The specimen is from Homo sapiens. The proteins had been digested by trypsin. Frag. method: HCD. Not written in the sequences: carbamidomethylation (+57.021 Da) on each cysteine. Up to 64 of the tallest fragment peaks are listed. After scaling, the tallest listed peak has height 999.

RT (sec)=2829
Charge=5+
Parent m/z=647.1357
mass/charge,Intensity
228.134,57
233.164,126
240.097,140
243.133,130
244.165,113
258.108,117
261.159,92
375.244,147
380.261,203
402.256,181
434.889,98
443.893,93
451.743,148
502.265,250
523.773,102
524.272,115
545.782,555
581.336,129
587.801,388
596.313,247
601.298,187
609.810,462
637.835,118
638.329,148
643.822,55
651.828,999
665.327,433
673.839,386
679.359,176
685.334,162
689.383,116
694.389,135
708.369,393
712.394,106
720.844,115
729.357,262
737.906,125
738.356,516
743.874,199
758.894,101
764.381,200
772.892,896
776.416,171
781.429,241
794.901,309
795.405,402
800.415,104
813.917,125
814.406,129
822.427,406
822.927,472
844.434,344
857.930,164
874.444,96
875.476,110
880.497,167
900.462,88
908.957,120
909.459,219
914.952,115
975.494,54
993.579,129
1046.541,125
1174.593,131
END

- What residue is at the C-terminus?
  R (arginine).

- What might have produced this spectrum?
  SPLGPRHETAQQLEVLEQQSTSLGQDARR
Match confidence: 99%

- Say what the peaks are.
  - int. EQ-18, 240.097
- int. LE, 243.133
- int. EQ, 258.108
- y3, 402.256
- b12^3, 434.889
- y8^2, 451.743
- y9^2, 502.265
- b10^2, 523.773
- b10^2 iso1, 524.272
- y10^2, 545.782
- b11^2, 587.801
- y11-17^2, 601.298
- y11^2, 609.810
- b12^2, 651.828
- y12-17^2, 665.327
- y12^2, 673.839
- y6-17, 685.334
- b13^2, 708.369
- y13-18^2, 729.357
- y13^2, 738.356
- b14-17^2, 764.381
- b14^2, 772.892
- y14^2, 794.901
- y14^2 iso1, 795.405
- b15-17^2, 813.917
- b15^2, 822.427
- b15^2 iso1, 822.927
- y15^2, 844.434
- b8, 874.444
- y16^2, 908.957
- y16^2 iso1, 909.459
- b9, 975.494
- b10, 1046.541
- b11, 1174.593

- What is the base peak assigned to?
  Peak at m/z 651.828, assigned b12^2: the first 12 residues (SPLGPRHETAQQ), charge 2+.

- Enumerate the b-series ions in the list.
  b8, b9, b10, b11, b12, b13, b14 and b15.